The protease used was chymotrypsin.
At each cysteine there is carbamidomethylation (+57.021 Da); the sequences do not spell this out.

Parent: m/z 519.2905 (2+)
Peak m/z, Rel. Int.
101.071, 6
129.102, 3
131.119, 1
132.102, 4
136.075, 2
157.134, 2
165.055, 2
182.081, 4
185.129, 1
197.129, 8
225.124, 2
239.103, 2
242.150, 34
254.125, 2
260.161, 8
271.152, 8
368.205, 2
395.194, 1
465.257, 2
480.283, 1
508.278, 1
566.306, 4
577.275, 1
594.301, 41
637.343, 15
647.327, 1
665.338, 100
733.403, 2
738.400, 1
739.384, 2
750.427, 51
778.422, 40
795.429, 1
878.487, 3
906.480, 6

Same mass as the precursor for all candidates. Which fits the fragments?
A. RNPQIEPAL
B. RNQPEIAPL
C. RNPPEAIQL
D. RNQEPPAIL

Final answer: C, RNPPEAIQL.

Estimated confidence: high, 99%
Labelled peaks: 101.071 imm. Q; 132.102 y(1); 157.134 AI-CO internal; 185.129 AI internal; 242.150 y(2)-H2O; 254.125 b(2)-NH3; 260.161 y(2); 271.152 b(2); 368.205 b(3); 395.194 PPEA internal; 465.257 b(4); 508.278 PPEAI internal; 566.306 a(5); 577.275 b(5)-NH3; 594.301 b(5); 637.343 a(6); 647.327 b(6)-H2O; 665.338 b(6); 750.427 a(7); 778.422 b(7); 878.487 a(8); 906.480 b(8)